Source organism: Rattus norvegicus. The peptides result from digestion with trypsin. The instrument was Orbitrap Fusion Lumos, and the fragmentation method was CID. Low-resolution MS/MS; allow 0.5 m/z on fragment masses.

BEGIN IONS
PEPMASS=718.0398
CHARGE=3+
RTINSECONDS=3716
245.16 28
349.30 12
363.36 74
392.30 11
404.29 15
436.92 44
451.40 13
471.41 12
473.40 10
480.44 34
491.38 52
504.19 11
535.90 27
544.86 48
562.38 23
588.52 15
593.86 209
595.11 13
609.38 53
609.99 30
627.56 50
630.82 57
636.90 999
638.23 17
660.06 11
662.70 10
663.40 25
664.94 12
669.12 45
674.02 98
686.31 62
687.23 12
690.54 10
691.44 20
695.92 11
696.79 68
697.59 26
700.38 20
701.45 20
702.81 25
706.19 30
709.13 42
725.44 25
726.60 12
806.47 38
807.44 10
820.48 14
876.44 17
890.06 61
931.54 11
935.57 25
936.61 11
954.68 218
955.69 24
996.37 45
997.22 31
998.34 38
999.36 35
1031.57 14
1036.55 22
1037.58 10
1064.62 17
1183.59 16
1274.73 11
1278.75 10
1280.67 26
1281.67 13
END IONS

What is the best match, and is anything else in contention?
[+304.2071]-SVPHFSEEEK[+304.2071]EPE
Confidence: 0.99

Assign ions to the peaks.
| m/z | ion |
|---|---|
| 245.16 | y2+ |
| 806.47 | y4+ |
| 935.57 | y5+ |
| 1280.67 | y8+ |
| 491.38 | b2+ |
| 725.44 | b4+ |
| 363.36 | b4++ |
| 436.92 | b5++ |
| 480.44 | b6++ |
| 544.86 | b7++ |
| 609.38 | b8++ |
| 674.02 | b9++ |
| 890.06 | b10++ |
| 593.86 | b10+++ |
| 954.68 | b11++ |
| 636.90 | b11+++ |
| 535.90 | b7-H2O++ |
| 726.60 | b4+ isotope |
| 807.44 | y4+ isotope |
| 936.61 | y5+ isotope |
| 1281.67 | y8+ isotope |

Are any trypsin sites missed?
1 missed: after K10.

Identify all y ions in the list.
y2, y4, y5 and y8.

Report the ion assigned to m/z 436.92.
The ion b5++ gives the peak at m/z 436.92; it corresponds to the first 5 residues (SVPHF), charge 2+.